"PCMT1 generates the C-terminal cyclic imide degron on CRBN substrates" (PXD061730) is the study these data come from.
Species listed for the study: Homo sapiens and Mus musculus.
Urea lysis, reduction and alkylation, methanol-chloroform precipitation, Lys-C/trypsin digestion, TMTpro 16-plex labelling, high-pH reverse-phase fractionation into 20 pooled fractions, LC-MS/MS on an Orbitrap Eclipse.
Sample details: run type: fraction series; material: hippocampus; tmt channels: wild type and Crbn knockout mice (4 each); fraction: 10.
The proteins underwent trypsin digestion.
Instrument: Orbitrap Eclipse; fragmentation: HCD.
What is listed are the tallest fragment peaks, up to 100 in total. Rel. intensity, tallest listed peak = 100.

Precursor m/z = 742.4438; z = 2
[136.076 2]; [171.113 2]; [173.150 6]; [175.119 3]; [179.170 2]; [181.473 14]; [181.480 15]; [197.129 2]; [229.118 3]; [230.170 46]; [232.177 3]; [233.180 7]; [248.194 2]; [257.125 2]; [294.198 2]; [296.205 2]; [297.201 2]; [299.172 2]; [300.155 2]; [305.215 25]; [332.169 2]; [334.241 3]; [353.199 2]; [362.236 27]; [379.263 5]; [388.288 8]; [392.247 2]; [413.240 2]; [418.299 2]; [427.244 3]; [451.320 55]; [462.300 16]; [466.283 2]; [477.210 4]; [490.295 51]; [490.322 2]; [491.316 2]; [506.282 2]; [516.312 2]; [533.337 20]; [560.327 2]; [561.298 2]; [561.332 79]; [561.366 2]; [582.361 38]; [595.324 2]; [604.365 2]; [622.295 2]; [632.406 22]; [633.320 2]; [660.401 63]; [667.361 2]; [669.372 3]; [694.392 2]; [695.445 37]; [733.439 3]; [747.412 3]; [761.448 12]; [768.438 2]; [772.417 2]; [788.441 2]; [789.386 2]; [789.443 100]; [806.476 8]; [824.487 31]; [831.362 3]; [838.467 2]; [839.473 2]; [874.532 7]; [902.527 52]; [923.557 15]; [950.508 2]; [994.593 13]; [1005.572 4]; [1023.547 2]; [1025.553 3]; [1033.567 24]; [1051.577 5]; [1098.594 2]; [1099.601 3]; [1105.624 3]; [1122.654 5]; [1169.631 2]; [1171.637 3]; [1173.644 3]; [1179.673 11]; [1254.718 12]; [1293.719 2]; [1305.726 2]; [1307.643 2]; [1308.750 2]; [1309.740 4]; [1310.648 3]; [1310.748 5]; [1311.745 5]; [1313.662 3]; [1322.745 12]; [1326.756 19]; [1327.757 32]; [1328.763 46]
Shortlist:
- (+304.21)-GQAVELMK(+304.21) | very high, 99%
Modifications: a TMTpro tag on the N-terminus and a TMTpro tag on K8; Monoisotopic mass: 1482.8725 Da; Error: +0.3 ppm; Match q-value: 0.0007; Measured neutral mass: 1482.873 Da
Fragment annotation: int(AV) 171.113, int(VE) 229.118, int(QAV) 299.172, int(AVE) 300.155, whole tag 305.215, a1 334.241, b1 362.236, int(AVEL) 413.240, y1 451.320, a2 462.300, b2 490.295, a3 533.337, b3 561.332, y2 582.361, a4 632.406, b4 660.401, y3 695.445, parent-H2O^2 733.439, a5 761.448, b5-NH3 772.417, b5 789.443, y4-H2O 806.476, y4 824.487, a6 874.532, b6 902.527, y5 923.557, y6 994.593, a7 1005.572, b7 1033.567, y7-NH3 1105.624, y7 1122.654